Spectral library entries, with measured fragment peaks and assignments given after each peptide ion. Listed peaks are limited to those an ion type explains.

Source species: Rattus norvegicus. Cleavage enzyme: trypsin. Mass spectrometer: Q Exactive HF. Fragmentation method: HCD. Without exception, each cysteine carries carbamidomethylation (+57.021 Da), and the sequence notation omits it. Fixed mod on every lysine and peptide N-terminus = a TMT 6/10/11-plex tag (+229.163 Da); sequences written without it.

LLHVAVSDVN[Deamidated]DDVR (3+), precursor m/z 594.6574
- 110.072, 100 (Imm-H)
- 175.119, 22 (y1+)
- 230.171, 81 (whole tag)
- 274.188, 65 (y2+)
- 297.202, 56 (b3++)
- 343.255, 28 (b1+)
- 346.737, 24 (b4++)
- 382.257, 35 (b5++)
- 456.340, 42 (b2+)
- 619.266, 23 (y5+)
- 718.334, 19 (y6+)
- 1019.472, 18 (y9+)
- 1090.502, 18 (y10+)
How sure: very likely